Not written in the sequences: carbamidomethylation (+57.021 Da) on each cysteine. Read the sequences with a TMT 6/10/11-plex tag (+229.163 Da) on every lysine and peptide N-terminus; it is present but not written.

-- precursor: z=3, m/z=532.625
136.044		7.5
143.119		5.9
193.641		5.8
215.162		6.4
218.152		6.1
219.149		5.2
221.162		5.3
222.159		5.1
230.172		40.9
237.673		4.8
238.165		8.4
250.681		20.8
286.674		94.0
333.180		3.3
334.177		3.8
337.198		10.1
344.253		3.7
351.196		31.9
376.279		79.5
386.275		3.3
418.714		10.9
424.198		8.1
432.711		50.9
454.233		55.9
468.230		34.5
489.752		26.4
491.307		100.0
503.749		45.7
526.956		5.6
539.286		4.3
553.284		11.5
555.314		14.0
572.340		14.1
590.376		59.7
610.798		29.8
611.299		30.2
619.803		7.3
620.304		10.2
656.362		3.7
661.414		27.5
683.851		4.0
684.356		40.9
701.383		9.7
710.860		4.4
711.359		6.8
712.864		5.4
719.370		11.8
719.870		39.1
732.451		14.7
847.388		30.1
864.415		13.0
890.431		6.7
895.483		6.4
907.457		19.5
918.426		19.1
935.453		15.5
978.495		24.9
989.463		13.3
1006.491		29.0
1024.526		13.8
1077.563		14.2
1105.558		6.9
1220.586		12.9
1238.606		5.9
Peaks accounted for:
376.279	y1
491.307	y2
590.376	y3
661.414	y4
732.451	y5
895.483	y6
1024.526	y7
386.275	b1
193.641	b1++
572.340	b3
286.674	b3++
701.383	b4
351.196	b4++
864.415	b5
432.711	b5++
935.453	b6
468.230	b6++
1006.491	b7
503.749	b7++
1105.558	b8
553.284	b8++
1220.586	b9
610.798	b9++
555.314	b3-NH3
684.356	b4-NH3
847.388	b5-NH3
424.198	b5-NH3++
918.426	b6-NH3
989.463	b7-NH3
907.457	a6
978.495	a7
1077.563	a8
230.172	whole tag
611.299	b9++ isotope
Sequence: RADEM[Dioxidation]AAVDK
Match probability: 90%
PTMs: dioxidation on M5
Formula: C60[13C]8H116N16[15N]2O23S
Calculated monoisotopic mass: 1594.8391 Da
Explained intensity: 76%
Bonds covered: 8 of 9
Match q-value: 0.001
Observed mass: 1594.853 Da

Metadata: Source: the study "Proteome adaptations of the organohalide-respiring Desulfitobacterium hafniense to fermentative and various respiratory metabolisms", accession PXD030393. The biological source of the sample is Desulfitobacterium hafniense DCB-2. Conditions of this sample: strain: DCB-2; material: cells; extract: OFF-Gel peptide fraction; fraction: 02. Digestion protease: trypsin. MS/MS on Orbitrap Fusion Lumos, fragmentation by HCD.